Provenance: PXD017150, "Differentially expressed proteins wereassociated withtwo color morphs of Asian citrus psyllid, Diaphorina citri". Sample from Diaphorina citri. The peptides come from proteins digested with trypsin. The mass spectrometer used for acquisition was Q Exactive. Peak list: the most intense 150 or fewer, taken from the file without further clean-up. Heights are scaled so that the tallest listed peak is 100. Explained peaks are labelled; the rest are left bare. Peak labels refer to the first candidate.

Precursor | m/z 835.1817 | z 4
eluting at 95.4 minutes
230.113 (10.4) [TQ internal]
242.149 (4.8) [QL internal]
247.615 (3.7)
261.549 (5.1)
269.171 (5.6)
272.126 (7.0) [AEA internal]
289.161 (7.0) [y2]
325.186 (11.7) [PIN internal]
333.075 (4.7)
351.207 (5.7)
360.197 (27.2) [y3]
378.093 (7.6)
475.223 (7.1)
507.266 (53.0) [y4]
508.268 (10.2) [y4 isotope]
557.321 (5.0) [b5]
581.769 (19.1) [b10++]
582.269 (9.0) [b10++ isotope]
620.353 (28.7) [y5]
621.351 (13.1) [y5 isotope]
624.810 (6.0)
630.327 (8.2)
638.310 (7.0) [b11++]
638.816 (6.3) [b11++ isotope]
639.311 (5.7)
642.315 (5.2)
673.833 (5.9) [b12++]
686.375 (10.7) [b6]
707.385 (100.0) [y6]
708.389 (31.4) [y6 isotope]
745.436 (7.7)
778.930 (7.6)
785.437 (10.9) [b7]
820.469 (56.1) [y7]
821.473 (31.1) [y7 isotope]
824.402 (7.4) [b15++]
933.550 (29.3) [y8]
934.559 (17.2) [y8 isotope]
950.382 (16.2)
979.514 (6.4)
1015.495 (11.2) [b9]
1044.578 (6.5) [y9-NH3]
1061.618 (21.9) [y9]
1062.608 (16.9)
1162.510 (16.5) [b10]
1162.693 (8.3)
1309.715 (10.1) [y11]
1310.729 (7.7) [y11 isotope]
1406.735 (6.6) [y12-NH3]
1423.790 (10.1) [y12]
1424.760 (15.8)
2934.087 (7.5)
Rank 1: LVTDKEVDDM[Oxidation]LAEATGPINFTQLLSLFANR
Estimated probability: 99%
Alternatives: none in contention
Molecular formula: C147H237N37O49S; Matched intensity: 80%; Bonds covered: 18 of 29; Protein match: Myosin regulatory light chain 2 (LOC103515034, A0A3Q0J580); Residues: 24-53; Taxon: Diaphorina citri; Measured neutral mass: 3336.698 Da; Residues whose order the peaks leave open: L1-K5, E13-T15, G16-I18, F20-T21, N29-R30